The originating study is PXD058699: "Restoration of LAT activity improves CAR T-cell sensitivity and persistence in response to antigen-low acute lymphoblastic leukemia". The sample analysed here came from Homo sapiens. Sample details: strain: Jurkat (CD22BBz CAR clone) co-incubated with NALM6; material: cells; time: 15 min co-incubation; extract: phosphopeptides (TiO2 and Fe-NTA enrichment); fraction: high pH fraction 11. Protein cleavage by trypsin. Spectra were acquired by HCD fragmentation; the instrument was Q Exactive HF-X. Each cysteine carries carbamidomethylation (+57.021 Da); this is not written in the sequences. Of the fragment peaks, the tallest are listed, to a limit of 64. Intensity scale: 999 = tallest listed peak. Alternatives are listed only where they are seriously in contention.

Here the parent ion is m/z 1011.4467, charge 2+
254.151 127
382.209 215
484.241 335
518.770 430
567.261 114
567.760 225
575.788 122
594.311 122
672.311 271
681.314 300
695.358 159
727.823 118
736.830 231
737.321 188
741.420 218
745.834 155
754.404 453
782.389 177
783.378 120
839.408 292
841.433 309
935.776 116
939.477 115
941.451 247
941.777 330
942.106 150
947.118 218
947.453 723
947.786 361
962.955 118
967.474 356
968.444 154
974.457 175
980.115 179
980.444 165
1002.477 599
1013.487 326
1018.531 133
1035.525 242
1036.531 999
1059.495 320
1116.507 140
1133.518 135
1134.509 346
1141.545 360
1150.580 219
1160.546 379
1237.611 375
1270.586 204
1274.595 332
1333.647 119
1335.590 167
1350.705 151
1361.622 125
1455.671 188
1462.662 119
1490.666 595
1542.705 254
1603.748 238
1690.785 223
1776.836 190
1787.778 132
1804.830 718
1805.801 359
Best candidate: AS[Phospho]LQSGQEGAGDSPGSQFSK[Label:2H(4)] - 90%
Modified residues: phosphorylation on S2 and a SILAC label on K20
Monoisotopic mass: 2020.8677 Da
Precursor mass error: +5.5 ppm
Explained intensity: 15%
Bonds covered: 7 of 19
Taxon: Homo sapiens
Observed mass: 2020.879 Da
Stretches of unproven order: A1-Q4, G6-Q7, G9-A10, G11-D12, P14-K20
Marked peaks:
  754.40 y7
  841.43 y8 +S
  1013.49 y10 +GD
  1141.55 y12 +GA
  1270.59 y13 +E
  1455.67 y15 +GQ
  1542.71 y16 +S
  254.15 b3-H3PO4
  382.21 b4-H3PO4
  968.44 b11-H3PO4